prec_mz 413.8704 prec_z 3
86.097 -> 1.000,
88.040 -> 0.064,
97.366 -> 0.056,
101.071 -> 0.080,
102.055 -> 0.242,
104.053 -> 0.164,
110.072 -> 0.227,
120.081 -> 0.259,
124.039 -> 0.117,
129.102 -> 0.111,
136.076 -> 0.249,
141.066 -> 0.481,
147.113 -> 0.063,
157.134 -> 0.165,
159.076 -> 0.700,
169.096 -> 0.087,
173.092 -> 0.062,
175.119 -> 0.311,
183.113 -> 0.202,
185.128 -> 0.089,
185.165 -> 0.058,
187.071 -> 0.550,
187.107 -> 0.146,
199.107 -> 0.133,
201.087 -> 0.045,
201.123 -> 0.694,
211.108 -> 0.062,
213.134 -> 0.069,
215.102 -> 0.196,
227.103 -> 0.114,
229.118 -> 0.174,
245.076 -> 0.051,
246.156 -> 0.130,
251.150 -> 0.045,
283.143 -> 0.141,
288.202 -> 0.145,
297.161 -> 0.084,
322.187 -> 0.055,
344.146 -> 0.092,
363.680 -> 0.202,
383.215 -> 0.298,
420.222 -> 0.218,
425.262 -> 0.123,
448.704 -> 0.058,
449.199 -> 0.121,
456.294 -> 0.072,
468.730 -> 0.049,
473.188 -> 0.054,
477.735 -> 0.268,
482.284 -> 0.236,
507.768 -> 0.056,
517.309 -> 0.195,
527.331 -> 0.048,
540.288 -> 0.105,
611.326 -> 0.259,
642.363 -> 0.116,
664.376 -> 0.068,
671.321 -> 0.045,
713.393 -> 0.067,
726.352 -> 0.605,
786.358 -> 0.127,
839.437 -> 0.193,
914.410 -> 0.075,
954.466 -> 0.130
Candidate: GEVDLDEVHAR
Confidence: 0.99
Next best: none
PTMs: none; Theoretical neutral mass: 1238.5891 Da; Error: +0.2 ppm; Intensity explained: 63%; Bond coverage: 9 of 10; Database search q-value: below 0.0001; Source protein: Sulfotransferase family protein (Pden_1858, A1B361); Organism: Paracoccus denitrificans; Precursor neutral mass: 1238.589 Da; Order not shown by the fragments: G1-E2
Identified fragments:
- 86.10: Imm-L/I
- 88.04: Imm-D
- 102.06: Imm-E
- 110.07: Imm-H
- 159.08: a2
- 175.12: y1
- 187.07: b2
- 187.11: internal VD-CO
- 201.12: internal EV-CO
- 211.11: internal EV-H2O
- 215.10: internal VD
- 229.12: internal EV
- 245.08: internal DE
- 246.16: y2
- 297.16: y5-H2O^2
- 344.15: internal EVD
- 363.68: y6^2
- 383.22: y3
- 420.22: y7^2
- 468.73: y8-H2O^2
- 473.19: internal DLDE
- 477.74: y8^2
- 482.28: y4
- 611.33: y5
- 726.35: y6
- 839.44: y7
- 954.47: y8

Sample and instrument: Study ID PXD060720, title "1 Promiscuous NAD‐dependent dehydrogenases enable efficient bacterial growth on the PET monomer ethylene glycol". Species sampled: Paracoccus denitrificans SD1. The proteins were cleaved with trypsin. Spectra were recorded on Orbitrap Exploris 480 using HCD fragmentation.